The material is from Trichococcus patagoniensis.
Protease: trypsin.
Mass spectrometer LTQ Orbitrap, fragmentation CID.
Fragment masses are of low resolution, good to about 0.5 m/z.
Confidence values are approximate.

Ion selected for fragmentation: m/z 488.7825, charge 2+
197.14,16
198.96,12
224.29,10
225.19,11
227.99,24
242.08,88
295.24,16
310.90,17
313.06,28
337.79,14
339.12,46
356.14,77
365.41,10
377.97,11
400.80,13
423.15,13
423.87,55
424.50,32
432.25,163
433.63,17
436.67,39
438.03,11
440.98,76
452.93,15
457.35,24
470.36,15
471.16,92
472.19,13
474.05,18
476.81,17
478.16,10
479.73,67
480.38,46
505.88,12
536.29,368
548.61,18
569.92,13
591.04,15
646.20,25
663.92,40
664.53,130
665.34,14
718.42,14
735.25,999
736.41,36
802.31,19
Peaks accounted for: b2 = 242.08 | b3 = 313.06 | y7++ = 432.25 | b4 = 440.98 | precursor-H2O++ = 479.73 | y4 = 536.29 | y5-H2O = 646.20 | y5 = 664.53 | y5 M+1 = 665.34 | y6 = 735.25 | y6 M+1 = 736.41
Leading candidate: LKAQPTYR (prob. 99%)
Mass error: +0.3 ppm